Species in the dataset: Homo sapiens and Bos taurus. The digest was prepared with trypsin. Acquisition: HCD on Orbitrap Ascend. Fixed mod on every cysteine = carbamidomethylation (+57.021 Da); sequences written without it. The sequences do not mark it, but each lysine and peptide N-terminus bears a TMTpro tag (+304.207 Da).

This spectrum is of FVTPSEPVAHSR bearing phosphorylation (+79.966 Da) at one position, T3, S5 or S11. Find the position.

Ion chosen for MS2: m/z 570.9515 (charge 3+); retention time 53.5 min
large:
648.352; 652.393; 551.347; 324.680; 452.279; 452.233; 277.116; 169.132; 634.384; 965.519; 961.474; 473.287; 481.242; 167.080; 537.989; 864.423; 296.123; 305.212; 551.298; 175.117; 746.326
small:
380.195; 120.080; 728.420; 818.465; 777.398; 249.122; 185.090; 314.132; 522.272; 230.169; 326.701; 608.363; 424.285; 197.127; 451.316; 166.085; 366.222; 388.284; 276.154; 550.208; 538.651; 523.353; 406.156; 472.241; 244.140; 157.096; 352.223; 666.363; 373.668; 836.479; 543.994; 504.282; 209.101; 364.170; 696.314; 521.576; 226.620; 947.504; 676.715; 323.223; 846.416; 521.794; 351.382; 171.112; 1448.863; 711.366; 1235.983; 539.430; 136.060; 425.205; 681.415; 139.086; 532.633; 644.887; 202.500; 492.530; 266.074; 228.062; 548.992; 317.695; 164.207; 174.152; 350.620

With the modification on S11 there is a fit to y4 at 550.208, y6 at 746.326 and b6 at 965.519; with it on S5 there is not. For b3 at 652.393, y6 at 746.326 and b6 at 965.519, S11 gives a match and placement on T3 gives none. With the modification at S11, the peptide reads FVTPSEPVAHS[Phospho]R.

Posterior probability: 0.99
Marked peaks:
120.080  imm. F
157.096  internal PS-CO
167.080  internal PS-H2O
169.132  internal PV-CO
171.112  internal VA
175.117  y1
185.090  internal PS
197.127  internal PV
209.101  internal AH
226.620  y4-H3PO4²⁺
244.140  y2-H3PO4
276.154  y5-H3PO4²⁺
296.123  internal PSE-H2O
305.212  tag ion
314.132  internal PSE
324.680  y6-H3PO4²⁺
373.668  y6²⁺
424.285  a1
452.233  y4-H3PO4
452.279  b1
481.242  y9-H3PO4²⁺
523.353  a2
550.208  y4
551.298  y5-H3PO4
551.347  b2
634.384  b3-H2O
648.352  y6-H3PO4
652.393  b3
746.326  y6
777.398  y7-H3PO4
818.465  b5-H2O
836.479  b5
864.423  y8-H3PO4
947.504  b6-H2O
961.474  y9-H3PO4
965.519  b6